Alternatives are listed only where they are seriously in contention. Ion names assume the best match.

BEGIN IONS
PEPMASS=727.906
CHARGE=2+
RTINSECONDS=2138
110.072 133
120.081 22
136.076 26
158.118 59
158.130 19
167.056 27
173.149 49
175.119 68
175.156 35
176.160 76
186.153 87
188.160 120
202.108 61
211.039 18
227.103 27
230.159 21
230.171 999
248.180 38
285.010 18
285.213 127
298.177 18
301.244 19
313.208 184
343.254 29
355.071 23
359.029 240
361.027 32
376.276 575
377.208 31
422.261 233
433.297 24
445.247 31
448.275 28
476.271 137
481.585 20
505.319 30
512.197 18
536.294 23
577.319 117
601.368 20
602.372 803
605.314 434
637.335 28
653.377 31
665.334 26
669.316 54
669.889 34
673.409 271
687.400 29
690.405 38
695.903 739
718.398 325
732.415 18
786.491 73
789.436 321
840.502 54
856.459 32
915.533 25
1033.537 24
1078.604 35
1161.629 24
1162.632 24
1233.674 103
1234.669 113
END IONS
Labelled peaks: 376.28: y(1), 505.32: y(2), 602.37: y(3), 673.41: y(4), 786.49: y(5), 915.53: y(6), 1078.60: y(7), 377.21: b(1), 669.32: b(3), 476.27: b(2)-CH4SO, 605.31: b(3)-CH4SO, 718.40: b(4)-CH4SO, 789.44: b(5)-CH4SO, 695.90: parent-CH4SO++, 136.08: imm(Y), 230.17: whole tag
Proposed peptides:
- [TMT6plex]-M[Oxidation]YELAPEK[TMT6plex] 99%
Monoisotopic mass: 1453.7892 Da | Matched intensity: 65% | Bonds covered: 7 of 7 | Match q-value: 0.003 | Species: Mus musculus | Observed mass: 1453.797 Da | Order not shown by the fragments: none

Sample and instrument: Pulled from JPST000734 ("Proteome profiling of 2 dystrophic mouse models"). The sample originates from Mus musculus. Recorded for this sample: strain: C57BL/6 background; material: tibialis anterior muscle; health: mixed: healthy and Duchenne muscular dystrophy models; time: 80 weeks of age; multiplexed genotypes: wild type, mdx, mdx52 (3 mice each); fraction: IEF fraction 54. Proteolysis: trypsin. Mass spectrometer Q Exactive, fragmentation HCD.